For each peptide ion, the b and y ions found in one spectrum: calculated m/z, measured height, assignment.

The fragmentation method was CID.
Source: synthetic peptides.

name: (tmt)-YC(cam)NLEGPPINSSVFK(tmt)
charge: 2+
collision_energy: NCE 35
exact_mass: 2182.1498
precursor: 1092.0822
m_z: [376.2757, 393.2336, 523.3442, 553.2642, 609.3582, 622.4125, 667.3071, 709.4446, 780.3912, 796.4766, 909.4338, 910.5195, 966.4553, 1023.6036, 1063.5081, 1120.6564, 1160.5608, 1217.7091, 1273.6448, 1274.7306, 1387.6877, 1403.7732, 1474.7197, 1516.8573, 1561.7518, 1630.9001, 1660.8202, 1790.9308, 1807.8887]
y: [13, 5, 24, 9, 3, 9, 27, 12, 33, 18, 100, 56, 65, 4, 9, 14, 2, 57, 18, 100, 13, 22, 4, 8, 5, 5, 10, 7, 10]
assignment: ["y1", "b1", "y2", "b2", "y9(2+)", "y3", "b3", "y4", "b4", "y5", "b5", "y6", "b6", "y7", "b7", "y8", "b8", "y9", "b9", "y10", "b10", "y11", "b11", "y12", "b12", "y13", "b13", "y14", "b14"]

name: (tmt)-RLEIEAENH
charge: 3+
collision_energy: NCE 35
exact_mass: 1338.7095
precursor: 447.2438
m_z: [156.0768, 270.1197, 314.7026, 371.2447, 435.7660, 470.1994, 471.2845, 535.8058, 592.8273, 599.2420, 712.3260]
y: [9, 7, 7, 1, 23, 3, 7, 51, 100, 2, 2]
assignment: ["y1", "y2", "b3(2+)", "b4(2+)", "b5(2+)", "y4", "b6(2+)", "b7(2+)", "b8(2+)", "y5", "y6"]

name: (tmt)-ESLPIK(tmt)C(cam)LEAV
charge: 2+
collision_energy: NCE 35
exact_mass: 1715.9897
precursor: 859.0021
m_z: [359.2128, 446.2448, 474.7729, 531.3149, 559.3289, 563.8654, 579.8413, 591.2807, 636.3834, 643.8808, 656.3817, 679.8994, 700.4228, 764.9441, 769.4657, 800.4626, 948.5386, 1061.6227, 1126.7236, 1158.6754, 1271.7595, 1358.7915]
y: [8, 12, 1, 8, 16, 10, 1, 2, 3, 25, 7, 3, 34, 100, 7, 29, 6, 4, 3, 26, 3, 8]
assignment: ["b1", "b2", "y6(2+)", "y7(2+)", "b3", "b6(2+)", "y8(2+)", "y5", "y9(2+)", "b7(2+)", "b4", "y10(2+)", "b8(2+)", "b9(2+)", "b5", "b10(2+)", "y6", "y7", "b6", "y8", "y9", "y10"]

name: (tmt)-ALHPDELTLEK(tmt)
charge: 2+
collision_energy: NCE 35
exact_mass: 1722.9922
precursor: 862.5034
m_z: [301.2073, 376.2757, 414.2914, 551.3503, 719.4501, 763.4300, 832.5341, 961.5767, 1173.6565, 1310.7153, 1348.7310]
y: [22, 44, 44, 56, 11, 44, 22, 33, 100, 22, 11]
assignment: ["b1", "y1", "b2", "b3", "y4", "b5", "y5", "y6", "y8", "y9", "b10"]

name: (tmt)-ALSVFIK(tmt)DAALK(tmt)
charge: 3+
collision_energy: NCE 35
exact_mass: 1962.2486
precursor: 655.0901
m_z: [301.2073, 376.2757, 414.2914, 489.3598, 501.3234, 552.3631, 560.3969, 600.3918, 609.4047, 631.4340, 666.9182, 682.4393, 702.4368, 731.9735, 737.9553, 746.4610, 747.4603, 775.4895, 794.4974, 832.0316, 860.5443, 1103.7189, 1332.8291]
y: [10, 15, 9, 12, 9, 15, 11, 8, 34, 47, 100, 20, 23, 6, 16, 14, 13, 30, 22, 15, 6, 4, 2]
assignment: ["b1", "y1", "b2", "y2", "b3", "y6(2+)", "y3", "b4", "b7(2+)", "y4", "b8(2+)", "y8(2+)", "b9(2+)", "y9(2+)", "b10(2+)", "y5", "b5", "y10(2+)", "b11(2+)", "y11(2+)", "b6", "y6", "b8"]

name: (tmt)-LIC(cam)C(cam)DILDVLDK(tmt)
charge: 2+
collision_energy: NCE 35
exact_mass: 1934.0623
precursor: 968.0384
m_z: [343.2543, 376.2757, 456.3383, 491.3027, 604.3867, 616.3690, 703.4551, 776.3997, 818.4821, 891.4266, 931.5662, 1004.5106, 1044.6503, 1117.5947, 1159.6771, 1232.6217, 1319.7078, 1331.6901, 1444.7742, 1479.7385, 1559.8010, 1592.8225]
y: [20, 78, 24, 20, 22, 10, 85, 7, 31, 91, 28, 25, 54, 27, 12, 100, 17, 27, 18, 37, 93, 30]
assignment: ["b1", "y1", "b2", "y2", "y3", "b3", "y4", "b4", "y5", "b5", "y6", "b6", "y7", "b7", "y8", "b8", "y9", "b9", "b10", "y10", "b11", "y11"]

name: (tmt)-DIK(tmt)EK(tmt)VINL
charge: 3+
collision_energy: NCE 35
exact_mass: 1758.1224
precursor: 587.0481
m_z: [345.1971, 408.2732, 458.2812, 472.7945, 651.4315, 700.9576, 707.9735, 757.4997, 814.5211, 815.5391, 944.5817]
y: [42, 8, 42, 42, 42, 29, 100, 29, 8, 21, 8]
assignment: ["b1", "b3(2+)", "b2", "b4(2+)", "y7(2+)", "b6(2+)", "y8(2+)", "b7(2+)", "b8(2+)", "b3", "b4"]